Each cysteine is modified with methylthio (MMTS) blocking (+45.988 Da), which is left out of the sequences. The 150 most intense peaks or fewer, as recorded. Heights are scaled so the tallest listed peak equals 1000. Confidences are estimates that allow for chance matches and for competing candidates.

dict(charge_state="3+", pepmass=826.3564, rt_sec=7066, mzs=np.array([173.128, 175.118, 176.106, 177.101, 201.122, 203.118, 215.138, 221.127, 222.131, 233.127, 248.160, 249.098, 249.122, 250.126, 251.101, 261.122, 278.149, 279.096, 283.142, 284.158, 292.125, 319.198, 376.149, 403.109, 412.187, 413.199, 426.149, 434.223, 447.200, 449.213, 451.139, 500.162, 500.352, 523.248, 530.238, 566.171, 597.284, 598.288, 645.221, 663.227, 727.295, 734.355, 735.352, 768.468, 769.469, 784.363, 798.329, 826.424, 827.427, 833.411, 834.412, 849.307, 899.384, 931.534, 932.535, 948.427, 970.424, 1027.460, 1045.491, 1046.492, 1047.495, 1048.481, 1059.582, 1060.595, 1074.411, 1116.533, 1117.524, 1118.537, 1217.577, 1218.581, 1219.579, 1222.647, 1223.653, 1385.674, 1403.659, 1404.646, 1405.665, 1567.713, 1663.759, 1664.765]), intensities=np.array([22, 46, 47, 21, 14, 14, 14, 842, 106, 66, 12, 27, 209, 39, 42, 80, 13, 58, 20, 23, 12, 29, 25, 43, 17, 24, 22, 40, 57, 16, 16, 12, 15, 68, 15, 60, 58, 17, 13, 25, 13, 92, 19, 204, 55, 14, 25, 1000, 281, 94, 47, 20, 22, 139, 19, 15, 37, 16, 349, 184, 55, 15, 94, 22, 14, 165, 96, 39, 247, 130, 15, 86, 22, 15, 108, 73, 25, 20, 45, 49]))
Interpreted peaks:
248.160 → y2
319.198 → y3
434.223 → y4
597.284 → y5
734.355 → y6
833.411 → y7
948.427 → y8
1045.491 → y9
523.248 → y9 2+
1116.533 → y10
1217.577 → y11
1403.659 → y12
1663.759 → y14
249.122 → b2
412.187 → b3
1074.411 → b9
221.127 → a2
233.127 → int PY-CO
251.101 → int YD-CO
261.122 → int PY
279.096 → int YD
376.149 → int DPY
403.109 → int DGDD
447.200 → int PYW
449.213 → int PDVH
222.131 → a2 iso1
250.126 → b2 iso1
598.288 → y5 iso1
735.352 → y6 iso1
834.412 → y7 iso1
1046.492 → y9 iso1
1047.495 → y9 iso2
1218.581 → y11 iso1
1219.579 → y11 iso2
1664.765 → y14 iso1
Possible peptides:
- TFYDGDDPYWTAPDVHYDATK	near certain
Modified residues: none | Molecular formula: C114H149N25O38 | Matched intensity: 55% | Cleavages seen: 14 of 20 | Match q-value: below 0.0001 | Species: Saccharomyces cerevisiae

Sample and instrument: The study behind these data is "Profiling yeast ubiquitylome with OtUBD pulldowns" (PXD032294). The biological source of the sample is Saccharomyces cerevisiae. Experimental condition: material: whole cell lysate, affinity pulldown eluate; medium: YPD; time: mid-exponential phase. Protein cleavage by trypsin. Mass spectrometer used: Q Exactive.